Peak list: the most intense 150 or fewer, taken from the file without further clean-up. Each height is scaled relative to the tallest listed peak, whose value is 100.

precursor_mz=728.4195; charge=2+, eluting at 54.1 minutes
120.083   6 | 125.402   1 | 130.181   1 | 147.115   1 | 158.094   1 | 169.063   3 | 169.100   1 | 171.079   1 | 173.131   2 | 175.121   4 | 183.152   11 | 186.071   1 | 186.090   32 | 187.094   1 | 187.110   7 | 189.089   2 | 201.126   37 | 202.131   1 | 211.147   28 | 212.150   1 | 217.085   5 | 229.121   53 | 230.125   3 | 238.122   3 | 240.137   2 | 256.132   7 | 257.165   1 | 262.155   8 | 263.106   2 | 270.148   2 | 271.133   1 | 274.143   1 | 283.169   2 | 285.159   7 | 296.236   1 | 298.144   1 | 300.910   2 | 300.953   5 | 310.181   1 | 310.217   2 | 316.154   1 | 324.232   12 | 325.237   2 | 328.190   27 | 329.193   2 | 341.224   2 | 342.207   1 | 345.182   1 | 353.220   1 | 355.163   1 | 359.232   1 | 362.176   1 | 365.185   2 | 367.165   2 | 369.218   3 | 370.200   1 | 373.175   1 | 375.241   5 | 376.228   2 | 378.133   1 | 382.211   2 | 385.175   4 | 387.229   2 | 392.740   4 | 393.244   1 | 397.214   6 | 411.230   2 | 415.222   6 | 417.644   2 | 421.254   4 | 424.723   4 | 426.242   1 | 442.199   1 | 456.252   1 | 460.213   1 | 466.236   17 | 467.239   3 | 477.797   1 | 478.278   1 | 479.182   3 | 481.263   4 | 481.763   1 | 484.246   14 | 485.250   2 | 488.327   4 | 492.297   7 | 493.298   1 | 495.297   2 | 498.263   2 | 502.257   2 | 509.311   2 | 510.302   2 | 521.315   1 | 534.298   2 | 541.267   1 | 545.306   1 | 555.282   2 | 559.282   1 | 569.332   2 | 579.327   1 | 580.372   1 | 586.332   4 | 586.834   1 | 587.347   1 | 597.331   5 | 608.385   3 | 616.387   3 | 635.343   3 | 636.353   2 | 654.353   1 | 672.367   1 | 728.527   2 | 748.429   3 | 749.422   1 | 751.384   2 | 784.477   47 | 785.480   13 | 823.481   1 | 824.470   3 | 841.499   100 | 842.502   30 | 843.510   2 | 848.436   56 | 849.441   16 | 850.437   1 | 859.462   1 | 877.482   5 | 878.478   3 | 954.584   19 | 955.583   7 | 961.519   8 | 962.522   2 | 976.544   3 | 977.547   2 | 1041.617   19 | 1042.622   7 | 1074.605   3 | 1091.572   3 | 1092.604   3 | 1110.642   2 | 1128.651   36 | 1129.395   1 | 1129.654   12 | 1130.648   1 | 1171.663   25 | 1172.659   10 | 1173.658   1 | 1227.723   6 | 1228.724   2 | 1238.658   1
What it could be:
#1 DIVSSIGPAQIISR - almost certain
Modified residues: none
Mass error: +10.4 ppm
Intensity explained: 57%
Bond coverage: 11 of 13
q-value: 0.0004
Order taken from the database: D1-I2, P8-A9
Peak annotations: y1-NH3 = 158.094, PA internal = 169.100, y1 = 175.121, VS internal = 187.110, a2 = 201.126, a2 isotope = 202.131, b2 = 229.121, b2 isotope = 230.125, VSS-H2O internal = 256.132, y2 = 262.155, VSS internal = 274.143, b3-H2O = 310.181, b3 = 328.190, b3 isotope = 329.193, SSIG internal = 345.182, y3 = 375.241, a4 = 387.229, y7++ = 392.740, y7++ isotope = 393.244, b4-H2O = 397.214, b4 = 415.222, y8++ = 421.254, y9++ = 477.797, b5-H2O = 484.246, b5-H2O isotope = 485.250, y4 = 488.327, b5 = 502.257, y10++ = 521.315, b6-H2O = 597.331, y5 = 616.387, b7-H2O = 654.353, b7 = 672.367, y7 = 784.477, y7 isotope = 785.480, y8-H2O = 823.481, y8-NH3 = 824.470, y8 = 841.499, y8 isotope = 842.502, y8 2nd isotope = 843.510, y9 = 954.584, y9 isotope = 955.583, y10 = 1041.617, y10 isotope = 1042.622, y11-H2O = 1110.642, y11 = 1128.651, y11 isotope = 1129.654, y11 2nd isotope = 1130.648, y12 = 1227.723, y12 isotope = 1228.724

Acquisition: Sample details: material: bacterial cells; medium: meat simulation medium; time: exponential growth phase. Protease for the digest: trypsin. Fragmentation: HCD; instrument: Q Exactive HF-X.